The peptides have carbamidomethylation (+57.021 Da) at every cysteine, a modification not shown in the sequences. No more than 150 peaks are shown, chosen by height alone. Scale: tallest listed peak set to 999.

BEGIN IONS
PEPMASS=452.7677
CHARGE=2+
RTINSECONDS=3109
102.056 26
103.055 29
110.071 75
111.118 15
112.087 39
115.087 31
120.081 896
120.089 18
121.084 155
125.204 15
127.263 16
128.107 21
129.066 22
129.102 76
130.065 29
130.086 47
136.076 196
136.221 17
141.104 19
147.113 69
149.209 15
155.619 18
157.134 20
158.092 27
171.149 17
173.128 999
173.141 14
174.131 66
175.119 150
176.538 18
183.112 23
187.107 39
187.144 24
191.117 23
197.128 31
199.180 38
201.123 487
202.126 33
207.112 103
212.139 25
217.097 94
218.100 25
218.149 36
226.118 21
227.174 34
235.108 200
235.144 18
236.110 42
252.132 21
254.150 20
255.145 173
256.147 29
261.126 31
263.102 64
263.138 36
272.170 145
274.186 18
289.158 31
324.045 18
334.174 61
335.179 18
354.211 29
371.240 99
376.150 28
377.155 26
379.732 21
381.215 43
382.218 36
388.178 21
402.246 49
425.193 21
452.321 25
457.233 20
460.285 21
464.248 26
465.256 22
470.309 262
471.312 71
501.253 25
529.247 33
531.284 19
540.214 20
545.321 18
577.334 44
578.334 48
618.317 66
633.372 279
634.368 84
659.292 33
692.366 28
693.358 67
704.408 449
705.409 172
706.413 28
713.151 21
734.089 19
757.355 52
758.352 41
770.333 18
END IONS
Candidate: SLAYVVPR (high, 99%)
Chemical formula: C42H69N11O11; Theoretical neutral mass: 903.5178 Da; Mass error: +3.4 ppm; Cleavages seen: 5 of 7; Taxon: Chlamydomonas reinhardtii; Neutral mass: 903.521 Da
Interpreted peaks: 173.128 is a2, 201.123 is b2, 704.408 is y6, 470.309 is y4, 235.108 is internal AY, 136.076 is imm. Y, 255.145 is y2-NH3, 705.409 is y6 iso1, 175.119 is y1, 272.170 is y2, 207.112 is internal AY-CO, 371.240 is y3, 471.312 is y4 iso1, 174.131 is a2 iso1, 334.174 is internal AYV, 236.110 is internal AY iso1, 112.087 is imm. R-NH3, 263.138 is internal YV, 202.126 is b2 iso1, 197.128 is internal VP, 354.211 is y3-NH3, 256.147 is y2-NH3 iso1, 706.413 is y6 iso2, 158.092 is y1-NH3, 183.112 is b2-H2O, 254.150 is b3-H2O, 335.179 is internal AYV iso1, 235.144 is internal YV-CO

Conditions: Species sampled: Chlamydomonas reinhardtii. Enzyme: trypsin. Which instrument and fragmentation? Q Exactive HF and HCD.